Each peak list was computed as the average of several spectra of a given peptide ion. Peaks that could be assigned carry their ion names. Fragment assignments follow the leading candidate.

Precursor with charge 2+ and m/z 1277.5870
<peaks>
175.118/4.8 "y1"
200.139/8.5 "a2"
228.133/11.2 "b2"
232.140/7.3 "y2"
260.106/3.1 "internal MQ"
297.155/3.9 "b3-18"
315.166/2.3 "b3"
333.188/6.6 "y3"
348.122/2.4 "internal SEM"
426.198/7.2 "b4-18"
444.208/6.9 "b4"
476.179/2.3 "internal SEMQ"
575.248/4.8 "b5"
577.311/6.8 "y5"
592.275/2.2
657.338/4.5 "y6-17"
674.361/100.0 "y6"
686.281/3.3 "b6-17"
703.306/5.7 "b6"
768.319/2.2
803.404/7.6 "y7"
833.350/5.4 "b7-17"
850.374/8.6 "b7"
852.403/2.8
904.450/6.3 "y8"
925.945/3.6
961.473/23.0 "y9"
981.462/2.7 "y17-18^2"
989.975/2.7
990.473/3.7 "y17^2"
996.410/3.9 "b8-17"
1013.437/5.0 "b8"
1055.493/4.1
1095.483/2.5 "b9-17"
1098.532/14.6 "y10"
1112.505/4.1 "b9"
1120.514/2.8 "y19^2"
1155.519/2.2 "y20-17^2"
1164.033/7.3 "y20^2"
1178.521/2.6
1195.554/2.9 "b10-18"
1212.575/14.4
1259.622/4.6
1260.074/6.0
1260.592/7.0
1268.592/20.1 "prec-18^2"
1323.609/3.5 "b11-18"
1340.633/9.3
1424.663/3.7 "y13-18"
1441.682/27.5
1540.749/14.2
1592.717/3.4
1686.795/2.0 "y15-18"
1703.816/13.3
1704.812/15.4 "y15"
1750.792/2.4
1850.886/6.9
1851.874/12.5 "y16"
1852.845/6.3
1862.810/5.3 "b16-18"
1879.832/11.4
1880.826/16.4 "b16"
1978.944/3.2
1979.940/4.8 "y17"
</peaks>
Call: NLSEMQFYVTQN(+0.98)HGTEPPFTGR
Assignment confidence: probable
Other contenders: NLSEMQ(+0.98)FYVTQNHGTEPPFTGR, outside chance
Share of listed intensity explained: 72%; Protein: Peptide methionine sulfoxide reductase MsrB (msrB, P0A746); Protein positions: 13-34; Order not shown by the fragments: N1-L2, T10-N12, P18-F19

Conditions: Origin (species): Escherichia coli. Acquired with HCD fragmentation.